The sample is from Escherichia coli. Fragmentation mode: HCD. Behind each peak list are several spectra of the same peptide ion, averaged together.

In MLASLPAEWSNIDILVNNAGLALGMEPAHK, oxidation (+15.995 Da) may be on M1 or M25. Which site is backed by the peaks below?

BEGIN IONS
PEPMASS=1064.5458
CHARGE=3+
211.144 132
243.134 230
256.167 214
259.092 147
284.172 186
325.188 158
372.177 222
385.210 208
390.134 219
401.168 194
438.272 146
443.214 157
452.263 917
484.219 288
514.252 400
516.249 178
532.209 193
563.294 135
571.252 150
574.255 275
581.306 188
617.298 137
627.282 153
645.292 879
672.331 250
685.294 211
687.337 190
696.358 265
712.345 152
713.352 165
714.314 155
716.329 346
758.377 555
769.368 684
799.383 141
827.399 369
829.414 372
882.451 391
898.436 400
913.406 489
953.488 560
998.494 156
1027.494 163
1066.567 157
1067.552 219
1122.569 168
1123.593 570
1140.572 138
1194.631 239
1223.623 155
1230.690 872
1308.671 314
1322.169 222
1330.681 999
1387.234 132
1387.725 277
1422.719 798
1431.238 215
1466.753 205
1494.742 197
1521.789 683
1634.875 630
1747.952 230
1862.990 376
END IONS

Modification site M1, peptide M(ox)LASLPAEWSNIDILVNNAGLALGMEPAHK. The site that agrees with y25++ at 1330.681, y14 at 1422.719 and y16 at 1634.875 is M1 and not M25.

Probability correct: 99%
Fragment matches: 211.144 (internal-LP) | 284.172 (y2) | 452.263 (y4) | 484.219 (internal-PAEW) | 563.294 (y5-H2O) | 571.252 (internal-PAEWS) | 581.306 (y5) | 685.294 (internal-PAEWSN) | 712.345 (y6) | 769.368 (y7) | 829.414 (b8) | 882.451 (y8) | 953.488 (y9) | 1066.567 (y10) | 1123.593 (y11) | 1194.631 (y12) | 1308.671 (y13) | 1322.169 (y25-NH3++) | 1330.681 (y25++) | 1387.234 (y26++) | 1387.725 (y26++ M+1) | 1422.719 (y14) | 1521.789 (y15) | 1634.875 (y16) | 1747.952 (y17) | 1862.990 (y18)